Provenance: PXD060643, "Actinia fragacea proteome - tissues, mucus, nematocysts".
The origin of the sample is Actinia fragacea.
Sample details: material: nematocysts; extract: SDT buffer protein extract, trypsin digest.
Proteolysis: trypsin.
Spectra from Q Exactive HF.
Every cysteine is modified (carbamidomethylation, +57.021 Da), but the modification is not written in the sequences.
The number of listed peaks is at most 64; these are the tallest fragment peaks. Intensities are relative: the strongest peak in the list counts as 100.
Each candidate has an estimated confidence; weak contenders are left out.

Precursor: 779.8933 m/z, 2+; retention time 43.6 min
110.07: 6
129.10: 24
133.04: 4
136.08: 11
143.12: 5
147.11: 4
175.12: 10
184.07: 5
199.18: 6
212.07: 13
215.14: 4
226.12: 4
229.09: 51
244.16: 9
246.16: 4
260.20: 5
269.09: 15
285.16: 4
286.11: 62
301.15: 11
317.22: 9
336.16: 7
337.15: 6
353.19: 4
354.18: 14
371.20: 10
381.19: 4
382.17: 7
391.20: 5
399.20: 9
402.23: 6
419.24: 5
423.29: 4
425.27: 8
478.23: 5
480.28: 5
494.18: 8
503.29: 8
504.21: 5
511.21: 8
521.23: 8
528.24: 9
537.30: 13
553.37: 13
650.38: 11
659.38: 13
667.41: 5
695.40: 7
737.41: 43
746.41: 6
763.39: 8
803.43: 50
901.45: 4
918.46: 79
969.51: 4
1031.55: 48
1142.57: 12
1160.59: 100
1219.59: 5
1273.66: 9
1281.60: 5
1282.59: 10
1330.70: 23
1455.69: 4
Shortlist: {"NNGIEIDGSGVNTIR": "very high, 99%"}
Modifications: none
Chemical formula: C63H107N21O25
Monoisotopic mass: 1557.7747 Da
Precursor error: -1.7 ppm
Share of listed intensity explained: 64%
Bonds covered: 10 of 14
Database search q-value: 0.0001
Explained peaks: y1 = 175.12, b2-17 = 212.07, internal TI = 215.14, b2 = 229.09, b3-17 = 269.09, internal NGI = 285.16, b3 = 286.11, internal GSGV = 301.15, a4 = 371.20, b4-18 = 381.19, b4-17 = 382.17, b4 = 399.20, y4 = 503.29, b5-17 = 511.21, b5 = 528.24, y6 = 659.38, y7 = 746.41, y8 = 803.43, y9 = 918.46, y10 = 1031.55, y11-18 = 1142.57, y11 = 1160.59, y12 = 1273.66, y13 = 1330.70